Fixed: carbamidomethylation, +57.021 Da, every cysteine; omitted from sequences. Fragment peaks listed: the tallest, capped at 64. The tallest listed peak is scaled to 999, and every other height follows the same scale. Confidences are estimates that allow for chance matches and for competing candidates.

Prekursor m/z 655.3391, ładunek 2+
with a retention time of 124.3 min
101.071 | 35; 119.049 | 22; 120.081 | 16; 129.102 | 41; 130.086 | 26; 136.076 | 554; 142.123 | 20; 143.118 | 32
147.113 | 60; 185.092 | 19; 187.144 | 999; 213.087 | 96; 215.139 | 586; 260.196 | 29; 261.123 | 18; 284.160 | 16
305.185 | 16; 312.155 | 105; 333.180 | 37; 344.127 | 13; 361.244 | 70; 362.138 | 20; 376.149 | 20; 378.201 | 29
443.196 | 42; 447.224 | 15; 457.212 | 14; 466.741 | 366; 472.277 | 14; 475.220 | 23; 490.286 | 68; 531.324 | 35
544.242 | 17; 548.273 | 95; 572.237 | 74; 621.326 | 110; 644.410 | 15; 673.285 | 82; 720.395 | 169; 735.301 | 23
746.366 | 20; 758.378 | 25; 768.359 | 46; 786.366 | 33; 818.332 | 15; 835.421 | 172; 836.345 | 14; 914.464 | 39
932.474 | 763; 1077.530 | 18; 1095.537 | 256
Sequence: TLYPDVMETLK - 99%
Share of listed intensity explained: 91%
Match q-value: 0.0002
Source protein: Thiazole synthase (thiG, B9L7B6)
Measured neutral mass: 1308.664 Da
Order taken from the database: T1-L2
Identified fragments:
| m/z | ion |
|---|---|
| 129.10 | y1-H2O |
| 130.09 | y1-NH3 |
| 136.08 | Y immonium |
| 147.11 | y1 |
| 185.09 | int. PD-CO |
| 187.14 | a2 |
| 213.09 | int. PD |
| 215.14 | b2 |
| 260.20 | y2 |
| 261.12 | int. YP |
| 312.16 | int. PDV |
| 344.13 | int. MET-H2O |
| 361.24 | y3 |
| 362.14 | int. MET |
| 376.15 | int. YPD |
| 378.20 | b3 |
| 443.20 | int. PDVM |
| 466.74 | y8++ |
| 472.28 | y4-H2O |
| 475.22 | int. YPDV |
| 490.29 | y4 |
| 548.27 | y9++ |
| 572.24 | int. PDVME |
| 621.33 | y5 |
| 673.29 | int. PDVMET |
| 720.40 | y6 |
| 835.42 | y7 |
| 914.46 | y8-H2O |
| 932.47 | y8 |
| 1077.53 | y9-H2O |
| 1095.54 | y9 |

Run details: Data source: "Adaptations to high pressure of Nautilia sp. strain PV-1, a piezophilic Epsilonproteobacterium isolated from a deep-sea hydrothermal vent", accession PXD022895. The origin of the sample is Nautilia sp. PV-1. The study examines how hydrostatic pressure affects protein expression in a piezophilic, thermophilic, chemolithoautotrophic deep-sea vent bacterium. Cells were grown in a high-pressure continuous culture at high pressure (20 MPa) and low pressure, and in low-pressure batch culture, and compared by label-free spectral-counting proteomics with two biological and two technical replicates. The sample: strain: PV-1; material: cells; genome: NZ_CP026530. Protease: trypsin. Mass spectrometer used: Q Exactive HF.